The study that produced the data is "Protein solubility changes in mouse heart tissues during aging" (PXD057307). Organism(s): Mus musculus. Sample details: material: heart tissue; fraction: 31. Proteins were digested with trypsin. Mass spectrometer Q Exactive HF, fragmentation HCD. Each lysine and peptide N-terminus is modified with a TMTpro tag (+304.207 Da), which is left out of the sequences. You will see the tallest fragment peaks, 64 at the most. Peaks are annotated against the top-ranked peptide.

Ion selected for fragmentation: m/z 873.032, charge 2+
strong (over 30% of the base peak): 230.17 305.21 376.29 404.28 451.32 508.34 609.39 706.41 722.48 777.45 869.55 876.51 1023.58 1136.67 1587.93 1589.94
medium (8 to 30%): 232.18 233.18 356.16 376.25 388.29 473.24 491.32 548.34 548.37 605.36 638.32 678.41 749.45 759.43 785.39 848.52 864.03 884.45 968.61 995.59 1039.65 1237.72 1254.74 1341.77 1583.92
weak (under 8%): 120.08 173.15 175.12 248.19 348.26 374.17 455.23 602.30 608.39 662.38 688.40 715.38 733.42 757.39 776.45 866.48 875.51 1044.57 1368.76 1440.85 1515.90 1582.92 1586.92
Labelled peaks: imm(F) = 120.08 | tag ion = 305.21 | a1 = 376.29 | b1 = 404.28 | y1 = 451.32 | b2 = 491.32 | y2 = 508.34 | b3 = 548.34 | b4 = 605.36 | y3 = 609.39 | y11-H2O++ = 662.38 | a5 = 678.41 | b5-H2O = 688.40 | b5 = 706.41 | y4 = 722.48 | a6 = 749.45 | b6-H2O = 759.43 | b6 = 777.45 | a7 = 848.52 | precursor-H2O++ = 864.03 | y5 = 869.55 | b7 = 876.51 | y6 = 968.61 | a8 = 995.59 | b8 = 1023.58 | y7 = 1039.65 | b9 = 1136.67 | b10 = 1237.72 | y10 = 1254.74 | y11 = 1341.77
Top candidate: VSGGTAVFITGK (confidence 99%)
Mods: only the fixed ones; Elemental formula: C67[13C]14H135N15[15N]4O22; Bond coverage: 11 of 11; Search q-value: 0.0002; Taxon: Mus musculus